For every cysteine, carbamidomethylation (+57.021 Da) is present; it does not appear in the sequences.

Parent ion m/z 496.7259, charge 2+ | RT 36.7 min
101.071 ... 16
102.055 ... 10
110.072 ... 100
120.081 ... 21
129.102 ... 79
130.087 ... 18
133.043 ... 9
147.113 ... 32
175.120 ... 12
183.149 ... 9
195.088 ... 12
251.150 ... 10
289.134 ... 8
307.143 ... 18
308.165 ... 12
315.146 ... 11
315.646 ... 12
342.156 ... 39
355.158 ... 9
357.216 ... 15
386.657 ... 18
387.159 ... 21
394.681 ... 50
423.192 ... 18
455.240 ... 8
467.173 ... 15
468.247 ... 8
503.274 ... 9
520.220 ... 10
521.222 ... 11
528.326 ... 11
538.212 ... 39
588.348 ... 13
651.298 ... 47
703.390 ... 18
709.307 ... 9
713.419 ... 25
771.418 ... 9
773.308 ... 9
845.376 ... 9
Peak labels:
* 147.113 = y1 +K
* 307.143 = y2 +C
* 467.173 = y3 +C
* 538.212 = y4 +A
* 651.298 = y5 +L
* 394.681 = y6++ +H
* 845.376 = y7 +G
* 423.192 = y7++
* 342.156 = b3 +FGH
* 455.240 = b4 +L
* 129.102 = y1-H2O
* 130.087 = y1-NH3
* 289.134 = y2-H2O
* 195.088 = internal GH
* 251.150 = internal HL
* 110.072 = immonium H
* 120.081 = immonium F
* 133.043 = immonium C(cam)
Call: FGHLACCK (confidence 0.99)
Chemical formula: C42H65N13O11S2
Theoretical neutral mass: 991.4368 Da
Error: +0.5 ppm
Matched intensity: 66%
Backbone bonds with an ion: 7 of 7

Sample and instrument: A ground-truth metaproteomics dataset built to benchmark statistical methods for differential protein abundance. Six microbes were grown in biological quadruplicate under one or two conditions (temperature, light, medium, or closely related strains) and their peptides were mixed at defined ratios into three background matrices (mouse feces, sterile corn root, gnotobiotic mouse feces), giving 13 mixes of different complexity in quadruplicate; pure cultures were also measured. The sample was digested using trypsin. Acquisition: HCD on Orbitrap Exploris 480.